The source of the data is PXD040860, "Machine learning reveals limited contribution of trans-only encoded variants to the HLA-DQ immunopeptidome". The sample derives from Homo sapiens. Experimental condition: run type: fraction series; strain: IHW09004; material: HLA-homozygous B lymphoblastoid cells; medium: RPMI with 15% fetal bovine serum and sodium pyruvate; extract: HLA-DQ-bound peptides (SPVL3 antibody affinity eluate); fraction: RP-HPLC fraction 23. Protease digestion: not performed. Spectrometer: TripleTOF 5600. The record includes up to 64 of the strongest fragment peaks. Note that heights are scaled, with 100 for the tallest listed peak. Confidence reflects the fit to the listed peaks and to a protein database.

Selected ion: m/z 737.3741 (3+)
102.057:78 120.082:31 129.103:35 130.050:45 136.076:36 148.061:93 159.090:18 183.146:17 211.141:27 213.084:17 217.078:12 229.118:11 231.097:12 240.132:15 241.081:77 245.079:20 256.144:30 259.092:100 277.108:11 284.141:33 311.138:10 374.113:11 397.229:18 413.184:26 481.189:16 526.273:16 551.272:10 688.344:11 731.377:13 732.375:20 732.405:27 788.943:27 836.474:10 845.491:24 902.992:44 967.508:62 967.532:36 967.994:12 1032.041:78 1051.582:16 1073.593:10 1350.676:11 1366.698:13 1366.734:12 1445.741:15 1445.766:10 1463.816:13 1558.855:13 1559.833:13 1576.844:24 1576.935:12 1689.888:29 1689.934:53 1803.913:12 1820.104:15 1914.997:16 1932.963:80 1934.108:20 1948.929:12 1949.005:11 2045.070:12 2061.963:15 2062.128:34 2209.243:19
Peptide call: LPWEKKKYFQDLLDEEE
ID confidence: very strong, 99%
PTMs: none; Error: +2.8 ppm; Bonds covered: 10 of 16; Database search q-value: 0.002; Species: Homo sapiens; Observed mass: 2209.100 Da; Order not shown by the fragments: L1-P2, K5-Y8, F9-D11
Interpreted peaks:
- 102.057: immonium E
- 120.082: immonium F
- 130.050: y1-H2O
- 136.076: immonium Y
- 148.061: y1
- 159.090: immonium W
- 183.146: a2
- 211.141: b2
- 229.118: int DL
- 245.079: int DE
- 256.144: int PW-CO
- 259.092: y2-H2O
- 277.108: y2
- 284.141: int PW
- 311.138: int YF
- 397.229: b3
- 413.184: int PWE
- 526.273: b4
- 731.377: precursor-H2O^3
- 732.375: b11^2
- 788.943: b12^2
- 836.474: b13-H2O^2
- 845.491: b13^2
- 902.992: b14^2
- 967.508: b15^2
- 967.994: b15^2 isotope
- 1032.041: b16^2
- 1073.593: b8
- 1445.766: b11-H2O
- 1463.816: b11
- 1558.855: b12-H2O
- 1559.833: b12-NH3
- 1576.844: b12
- 1689.934: b13
- 2045.070: b16-H2O